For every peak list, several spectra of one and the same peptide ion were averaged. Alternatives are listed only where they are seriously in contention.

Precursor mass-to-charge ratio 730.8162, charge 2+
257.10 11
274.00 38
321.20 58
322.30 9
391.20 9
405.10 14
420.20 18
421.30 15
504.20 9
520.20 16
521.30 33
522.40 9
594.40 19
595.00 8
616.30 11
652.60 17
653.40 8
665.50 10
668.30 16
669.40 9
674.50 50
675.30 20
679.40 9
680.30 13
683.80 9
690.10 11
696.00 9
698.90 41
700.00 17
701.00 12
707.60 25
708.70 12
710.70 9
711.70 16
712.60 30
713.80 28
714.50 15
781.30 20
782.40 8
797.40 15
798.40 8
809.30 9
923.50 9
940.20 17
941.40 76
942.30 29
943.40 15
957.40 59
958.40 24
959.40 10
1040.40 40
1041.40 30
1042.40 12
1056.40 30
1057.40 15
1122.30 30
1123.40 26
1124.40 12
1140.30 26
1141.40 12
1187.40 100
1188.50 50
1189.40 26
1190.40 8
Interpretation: LC(cam)M(ox)VC(cam)EMTVSSK - 0.98
Modified residues: carbamidomethylation on C2, oxidation on M3 and carbamidomethylation on C5
Chemical formula: C57H101N15O21S4
Matched intensity: 52%
Backbone bonds with an ion: 9 of 11
Protein match: Ribonuclease R (rnr, P21499)
Position in protein: 351-362
Protein's organism: Escherichia coli
Assigned peaks:
257.10 11 ?
274.00 38 b2+
321.20 58 y3+
322.30 9 ?
391.20 9 y7++
405.10 14 ?
420.20 18 y4+
421.30 15 ?
504.20 9 y5-NH3+
520.20 16 b4+
521.30 33 y5+
522.40 9 y5+ iso1
594.40 19 y10++
595.00 8 ?
616.30 11 ?
652.60 17 ?
653.40 8 ?
665.50 10 ?
668.30 16 ?
669.40 9 ?
674.50 50 y11++
675.30 20 ?
679.40 9 ?
680.30 13 b5+
683.80 9 ?
690.10 11 ?
696.00 9 ?
698.90 41 ?
700.00 17 ?
701.00 12 ?
707.60 25 ?
708.70 12 ?
710.70 9 ?
711.70 16 ?
712.60 30 ?
713.80 28 ?
714.50 15 ?
781.30 20 y7+
782.40 8 y7+ iso1
797.40 15 ?
798.40 8 ?
809.30 9 b6+
923.50 9 ?
940.20 17 b7+
941.40 76 y8+
942.30 29 y8+ iso1
943.40 15 ?
957.40 59 ?
958.40 24 ?
959.40 10 ?
1040.40 40 y9+
1041.40 30 ?
1042.40 12 ?
1056.40 30 ?
1057.40 15 ?
1122.30 30 b9-H2O+
1123.40 26 b9-H2O+ iso1
1124.40 12 ?
1140.30 26 b9+
1141.40 12 b9+ iso1
1187.40 100 y10+
1188.50 50 y10+ iso1
1189.40 26 ?
1190.40 8 ?

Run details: Organism(s): Escherichia coli. The experiment used CID for fragmentation. The fragment scans are low resolution (about ±0.5 m/z).